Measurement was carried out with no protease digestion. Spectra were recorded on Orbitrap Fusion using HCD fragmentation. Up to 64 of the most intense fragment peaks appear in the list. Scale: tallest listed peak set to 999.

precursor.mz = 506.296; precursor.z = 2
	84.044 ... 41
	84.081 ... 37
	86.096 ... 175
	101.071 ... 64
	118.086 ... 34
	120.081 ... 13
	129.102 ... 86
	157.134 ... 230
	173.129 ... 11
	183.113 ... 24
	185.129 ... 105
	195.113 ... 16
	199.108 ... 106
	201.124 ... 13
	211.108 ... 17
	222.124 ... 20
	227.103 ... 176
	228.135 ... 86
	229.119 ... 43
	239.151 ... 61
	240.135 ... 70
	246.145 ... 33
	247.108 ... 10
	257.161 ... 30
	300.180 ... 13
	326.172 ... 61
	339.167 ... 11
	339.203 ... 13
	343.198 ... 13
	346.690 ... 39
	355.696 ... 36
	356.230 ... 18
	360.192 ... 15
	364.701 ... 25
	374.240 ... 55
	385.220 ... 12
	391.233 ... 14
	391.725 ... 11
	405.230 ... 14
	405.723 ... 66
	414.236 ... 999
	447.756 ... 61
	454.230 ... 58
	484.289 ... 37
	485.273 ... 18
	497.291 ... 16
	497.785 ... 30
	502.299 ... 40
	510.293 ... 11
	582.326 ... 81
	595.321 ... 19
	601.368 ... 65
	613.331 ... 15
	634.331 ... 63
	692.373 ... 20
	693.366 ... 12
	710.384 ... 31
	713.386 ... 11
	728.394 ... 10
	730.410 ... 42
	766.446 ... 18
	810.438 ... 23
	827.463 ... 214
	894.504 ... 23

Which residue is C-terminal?
Valine, symbol V.

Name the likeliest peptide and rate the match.
LAPEVEVRV
Probability correct: 99%

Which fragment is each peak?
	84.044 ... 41 Imm-E-18
	84.081 ... 37 ?
	86.096 ... 175 Imm-L/I
	101.071 ... 64 ?
	118.086 ... 34 y1
	120.081 ... 13 ?
	129.102 ... 86 ?
	157.134 ... 230 a2
	173.129 ... 11 ?
	183.113 ... 24 ?
	185.129 ... 105 b2
	195.113 ... 16 ?
	199.108 ... 106 internal PE-28
	201.124 ... 13 internal EV-28
	211.108 ... 17 internal EV-18
	222.124 ... 20 ?
	227.103 ... 176 internal PE
	228.135 ... 86 ?
	229.119 ... 43 internal EV
	239.151 ... 61 ?
	240.135 ... 70 ?
	246.145 ... 33 ?
	247.108 ... 10 ?
	257.161 ... 30 y2-17
	300.180 ... 13 ?
	326.172 ... 61 internal PEV
	339.167 ... 11 ?
	339.203 ... 13 ?
	343.198 ... 13 ?
	346.690 ... 39 ?
	355.696 ... 36 ?
	356.230 ... 18 y3-17
	360.192 ... 15 ?
	364.701 ... 25 ?
	374.240 ... 55 ?
	385.220 ... 12 internal EVR
	391.233 ... 14 ?
	391.725 ... 11 ?
	405.230 ... 14 y7-18^2+
	405.723 ... 66 y7-17^2+
	414.236 ... 999 y7^2+
	447.756 ... 61 b8^2+
	454.230 ... 58 ?
	484.289 ... 37 y4-18
	485.273 ... 18 y4-17
	497.291 ... 16 p-18^2+
	497.785 ... 30 p-17^2+
	502.299 ... 40 y4
	510.293 ... 11 b5
	582.326 ... 81 ?
	595.321 ... 19 ?
	601.368 ... 65 y5
	613.331 ... 15 ?
	634.331 ... 63 ?
	692.373 ... 20 ?
	693.366 ... 12 ?
	710.384 ... 31 internal PEVEVR
	713.386 ... 11 y6-17
	728.394 ... 10 ?
	730.410 ... 42 y6
	766.446 ... 18 ?
	810.438 ... 23 y7-17
	827.463 ... 214 y7
	894.504 ... 23 b8

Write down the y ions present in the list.
y1, y4, y5, y6 and y7.

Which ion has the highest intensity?
The ion at m/z 414.236 is y7^2+, corresponding to the last 7 residues (PEVEVRV), charge 2+.

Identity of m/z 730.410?
m/z 730.410 is identified as y6, representing the last 6 residues (EVEVRV), charge 1+.